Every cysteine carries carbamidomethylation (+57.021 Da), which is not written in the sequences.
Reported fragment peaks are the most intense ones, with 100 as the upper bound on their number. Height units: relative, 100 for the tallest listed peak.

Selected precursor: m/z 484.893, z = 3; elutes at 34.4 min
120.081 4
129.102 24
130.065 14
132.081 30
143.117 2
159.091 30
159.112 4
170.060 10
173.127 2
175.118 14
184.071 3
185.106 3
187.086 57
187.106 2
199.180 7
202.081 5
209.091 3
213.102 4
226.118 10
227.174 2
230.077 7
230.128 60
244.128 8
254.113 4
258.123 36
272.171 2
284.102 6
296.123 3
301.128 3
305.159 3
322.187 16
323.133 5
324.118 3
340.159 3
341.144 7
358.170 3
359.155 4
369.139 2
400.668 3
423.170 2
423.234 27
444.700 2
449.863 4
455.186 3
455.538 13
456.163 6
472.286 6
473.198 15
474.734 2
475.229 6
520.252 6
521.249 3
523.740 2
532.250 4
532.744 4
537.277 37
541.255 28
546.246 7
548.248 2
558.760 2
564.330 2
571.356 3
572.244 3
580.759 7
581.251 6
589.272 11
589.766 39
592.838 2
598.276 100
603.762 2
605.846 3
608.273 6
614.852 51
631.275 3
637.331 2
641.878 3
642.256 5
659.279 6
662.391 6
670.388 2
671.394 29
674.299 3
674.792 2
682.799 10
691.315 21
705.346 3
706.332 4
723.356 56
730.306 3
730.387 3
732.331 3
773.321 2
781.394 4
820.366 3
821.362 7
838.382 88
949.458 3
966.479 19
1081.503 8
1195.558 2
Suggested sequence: AWNDKDWNTFR
Est. probability: 99%
Modifications: none
Formula: C66H89N19O19
Calculated mass: 1451.6582 Da
Backbone bonds with an ion: 10 of 10
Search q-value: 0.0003
Measured neutral mass: 1451.657 Da
Order not shown by the fragments: none
Identified fragments: 175.118: y1 | 322.187: y2 | 423.234: y3 | 537.277: y4 | 723.356: y5 | 838.382: y6 | 966.479: y7 | 1081.503: y8 | 541.255: y8 2+ | 598.276: y9 2+ | 691.315: y10 2+ | 258.123: b2 | 305.159: y2-NH3 | 520.252: y4-NH3 | 705.346: y5-H2O | 706.332: y5-NH3 | 820.366: y6-H2O | 821.362: y6-NH3 | 949.458: y7-NH3 | 474.734: y7-H2O 2+ | 475.229: y7-NH3 2+ | 532.250: y8-H2O 2+ | 532.744: y8-NH3 2+ | 589.272: y9-H2O 2+ | 589.766: y9-NH3 2+ | 682.799: y10-NH3 2+ | 230.128: a2 | 202.081: int ND-CO | 230.077: int ND | 244.128: int DK | 301.128: int WN | 358.170: int NDK | 359.155: int DKD | 473.198: int NDKD | 120.081: immonium F | 159.091: immonium W

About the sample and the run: The digestion used trypsin. Tandem mass spectra were obtained on LTQ Orbitrap Elite by means of HCD fragmentation.